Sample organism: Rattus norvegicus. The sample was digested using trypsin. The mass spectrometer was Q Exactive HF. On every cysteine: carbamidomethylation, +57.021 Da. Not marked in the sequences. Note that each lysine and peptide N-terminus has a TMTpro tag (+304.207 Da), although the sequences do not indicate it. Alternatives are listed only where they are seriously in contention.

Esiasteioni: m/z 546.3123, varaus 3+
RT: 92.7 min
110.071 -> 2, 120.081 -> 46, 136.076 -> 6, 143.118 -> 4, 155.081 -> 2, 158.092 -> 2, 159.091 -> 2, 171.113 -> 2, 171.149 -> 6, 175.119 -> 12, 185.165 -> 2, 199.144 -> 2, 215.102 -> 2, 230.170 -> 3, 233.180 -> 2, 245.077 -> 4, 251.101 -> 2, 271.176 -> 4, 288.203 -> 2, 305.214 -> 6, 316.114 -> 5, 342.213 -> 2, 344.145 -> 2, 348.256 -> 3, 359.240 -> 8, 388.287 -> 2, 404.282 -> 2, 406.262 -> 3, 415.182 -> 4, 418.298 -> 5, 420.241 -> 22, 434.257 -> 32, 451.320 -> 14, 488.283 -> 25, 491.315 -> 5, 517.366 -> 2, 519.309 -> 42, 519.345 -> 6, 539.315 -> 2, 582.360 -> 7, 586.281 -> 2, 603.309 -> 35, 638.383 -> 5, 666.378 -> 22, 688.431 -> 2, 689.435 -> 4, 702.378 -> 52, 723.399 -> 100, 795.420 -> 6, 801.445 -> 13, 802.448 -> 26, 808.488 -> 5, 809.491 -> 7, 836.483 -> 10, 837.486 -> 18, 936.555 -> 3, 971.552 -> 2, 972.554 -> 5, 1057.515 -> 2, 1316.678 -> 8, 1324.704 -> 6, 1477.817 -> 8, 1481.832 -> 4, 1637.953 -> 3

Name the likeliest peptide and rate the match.
DVFGIVVDEAIR (99%)

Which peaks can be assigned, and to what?
  723.399 b4+
  702.378 y6+
  120.081 Imm-F
  519.309 b2+
  603.309 y5+
  488.283 y4+
  666.378 b3+
  420.241 b1+
  801.445 y7+
  175.119 y1+
  836.483 b5+
  359.240 y3+
  305.214 intact tag
  171.149 internal-VV-CO
  316.114 internal-DEA
  491.315 a2+
  808.488 a5+
  638.383 a3+
  271.176 y2-NH3+
  143.118 internal-GI-CO
  415.182 internal-VDEA
  245.077 internal-DE
  158.092 y1-NH3+
  288.203 y2+
  344.145 internal-VDE
  342.213 y3-NH3+
  215.102 internal-VD
  586.281 y5-NH3+
  199.144 internal-VV
  971.552 y9+
  171.113 internal-GI

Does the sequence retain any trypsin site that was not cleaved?
There are none.

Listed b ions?
b1, b2, b3, b4 and b5.

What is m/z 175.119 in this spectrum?
The ion at m/z 175.119 is y1+, corresponding to the last residue (R), charge 1+.

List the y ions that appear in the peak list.
y1, y2, y3, y4, y5, y6, y7 and y9.